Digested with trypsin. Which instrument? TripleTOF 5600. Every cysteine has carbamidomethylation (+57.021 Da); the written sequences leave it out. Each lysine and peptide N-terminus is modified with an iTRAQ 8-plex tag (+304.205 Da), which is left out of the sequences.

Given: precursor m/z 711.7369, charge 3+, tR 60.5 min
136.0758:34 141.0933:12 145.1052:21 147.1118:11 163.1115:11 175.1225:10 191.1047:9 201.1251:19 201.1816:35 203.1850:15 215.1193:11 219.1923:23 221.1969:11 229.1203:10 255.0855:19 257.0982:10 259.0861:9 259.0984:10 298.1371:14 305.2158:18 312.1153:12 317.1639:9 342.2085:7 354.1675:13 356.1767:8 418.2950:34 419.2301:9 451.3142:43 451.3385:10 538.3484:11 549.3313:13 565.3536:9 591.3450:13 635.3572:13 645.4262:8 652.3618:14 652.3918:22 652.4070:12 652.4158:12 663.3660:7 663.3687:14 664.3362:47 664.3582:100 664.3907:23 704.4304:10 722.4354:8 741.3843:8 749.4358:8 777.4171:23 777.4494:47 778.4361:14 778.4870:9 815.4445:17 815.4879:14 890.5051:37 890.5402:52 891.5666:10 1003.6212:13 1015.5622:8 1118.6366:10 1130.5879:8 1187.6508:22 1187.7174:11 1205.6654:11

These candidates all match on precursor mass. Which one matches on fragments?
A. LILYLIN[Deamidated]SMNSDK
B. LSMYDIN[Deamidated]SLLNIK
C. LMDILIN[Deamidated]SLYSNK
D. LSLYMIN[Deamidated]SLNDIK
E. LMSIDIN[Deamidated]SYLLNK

Answer: C
How many b and y ions does each candidate match? 2 for A, 3 for B, 14 for C, 2 for D and 5 for E.

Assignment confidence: 0.99
Fragment annotation:
136.0758 → imm(Y)
418.2950 → b(1)
451.3142 → y(1)
549.3313 → b(2)
565.3536 → y(2)
635.3572 → y(3)-NH3
652.3918 → y(3)
664.3582 → b(3)
777.4494 → b(4)
815.4445 → y(4)
890.5402 → b(5)
1003.6212 → b(6)
1015.5622 → y(6)
1118.6366 → b(7)
1130.5879 → y(7)
1187.6508 → b(8)-H2O
1205.6654 → b(8)